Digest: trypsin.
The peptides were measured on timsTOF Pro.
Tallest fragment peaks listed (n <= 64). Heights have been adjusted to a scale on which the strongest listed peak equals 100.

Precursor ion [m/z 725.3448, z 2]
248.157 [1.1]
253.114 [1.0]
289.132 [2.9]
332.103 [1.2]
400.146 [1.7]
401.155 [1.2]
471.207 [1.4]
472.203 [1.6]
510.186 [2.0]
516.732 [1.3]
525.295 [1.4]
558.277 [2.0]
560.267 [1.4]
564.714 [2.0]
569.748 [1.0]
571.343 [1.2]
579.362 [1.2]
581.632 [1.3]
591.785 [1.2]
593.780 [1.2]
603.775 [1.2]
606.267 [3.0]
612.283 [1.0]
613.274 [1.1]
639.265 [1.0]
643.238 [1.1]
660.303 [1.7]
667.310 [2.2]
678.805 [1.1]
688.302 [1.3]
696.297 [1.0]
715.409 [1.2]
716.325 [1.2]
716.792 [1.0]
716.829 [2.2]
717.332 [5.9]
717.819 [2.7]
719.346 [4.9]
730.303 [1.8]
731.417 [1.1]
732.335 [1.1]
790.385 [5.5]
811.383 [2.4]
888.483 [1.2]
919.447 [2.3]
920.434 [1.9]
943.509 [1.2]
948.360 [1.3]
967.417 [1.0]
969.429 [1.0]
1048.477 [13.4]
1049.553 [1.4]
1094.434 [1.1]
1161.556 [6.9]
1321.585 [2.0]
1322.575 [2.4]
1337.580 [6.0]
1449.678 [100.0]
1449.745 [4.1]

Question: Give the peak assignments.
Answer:
m/z 606.27: y5
m/z 719.35: y6
m/z 790.39: y7
m/z 919.45: y8
m/z 1048.48: y9
m/z 1161.56: y10
m/z 1321.59: y11
m/z 289.13: b2
m/z 660.30: b5
m/z 943.51: b8
m/z 716.33: p-H2O²⁺
m/z 716.83: p-NH3²⁺
m/z 1449.68: p

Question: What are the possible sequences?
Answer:
#1 KC[+57.0215]IEEALVC[+57.0215]DGR (firm)

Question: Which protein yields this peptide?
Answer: Low-density lipoprotein receptor-related protein 2 isoform X1 (si:dkey-88l16.3, A0A9R0A8Y0, Cyprinus carpio), residues 2198 to 2209; the same sequence is also encoded elsewhere (other genes: 2).

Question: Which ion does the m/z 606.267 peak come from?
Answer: m/z 606.267 = y5; the last 5 residues (VCDGR), charge 1+.